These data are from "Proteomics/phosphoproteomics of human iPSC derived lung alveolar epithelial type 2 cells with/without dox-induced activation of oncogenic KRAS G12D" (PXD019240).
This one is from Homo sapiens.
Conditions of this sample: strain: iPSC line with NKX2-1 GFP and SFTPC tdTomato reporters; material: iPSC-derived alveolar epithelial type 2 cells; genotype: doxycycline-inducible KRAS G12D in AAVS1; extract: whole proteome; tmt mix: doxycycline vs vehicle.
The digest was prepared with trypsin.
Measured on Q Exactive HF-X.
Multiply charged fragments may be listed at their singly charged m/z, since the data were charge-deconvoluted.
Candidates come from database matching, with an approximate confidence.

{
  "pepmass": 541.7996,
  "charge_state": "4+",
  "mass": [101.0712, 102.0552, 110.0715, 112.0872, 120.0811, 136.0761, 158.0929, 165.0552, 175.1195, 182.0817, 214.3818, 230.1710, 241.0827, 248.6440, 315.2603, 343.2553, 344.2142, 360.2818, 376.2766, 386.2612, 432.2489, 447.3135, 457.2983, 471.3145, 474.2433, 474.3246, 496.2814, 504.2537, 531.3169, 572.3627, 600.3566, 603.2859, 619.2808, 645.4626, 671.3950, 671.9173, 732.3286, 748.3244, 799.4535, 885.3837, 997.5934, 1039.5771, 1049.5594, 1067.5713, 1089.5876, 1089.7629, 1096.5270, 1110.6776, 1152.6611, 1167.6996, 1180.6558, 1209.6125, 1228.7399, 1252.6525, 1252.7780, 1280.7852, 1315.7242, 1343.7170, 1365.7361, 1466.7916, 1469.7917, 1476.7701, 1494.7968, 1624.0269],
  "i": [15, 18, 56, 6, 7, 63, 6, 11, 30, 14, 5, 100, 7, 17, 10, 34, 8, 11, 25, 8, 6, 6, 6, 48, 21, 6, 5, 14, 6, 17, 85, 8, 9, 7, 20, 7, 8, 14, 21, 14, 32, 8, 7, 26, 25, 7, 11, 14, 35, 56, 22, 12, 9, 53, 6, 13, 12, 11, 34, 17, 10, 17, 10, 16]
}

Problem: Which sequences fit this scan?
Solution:
1. (+229.16)-LQEAQLYK(+229.16)EEGNQR [99%]

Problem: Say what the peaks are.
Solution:
230.1710: intact tag
600.3566: b3
136.0761: immonium Y
1252.6525: y8
471.3145: b2
343.2553: b1
1365.7361: y9
175.1195: y1
1089.5876: y7
799.4535: b5
474.2433: y4
671.3950: b4
102.0552: immonium E
572.3627: a3
1476.7701: y10-NH3
101.0712: immonium Q
315.2603: a1
603.2859: y5
732.3286: y6
158.0929: y1-NH3
112.0872: immonium R-NH3

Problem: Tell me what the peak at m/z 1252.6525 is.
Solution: The m/z 1252.6525 peak is y8, meaning the last 8 residues (YKEEGNQR), charge 1+.

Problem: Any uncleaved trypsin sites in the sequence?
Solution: The sequence shows 1: after K8.

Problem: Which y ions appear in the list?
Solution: y1, y4, y5, y6, y7, y8 and y9.

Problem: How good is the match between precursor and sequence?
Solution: A theoretical m/z of 541.7995 puts the error at +0.1 ppm.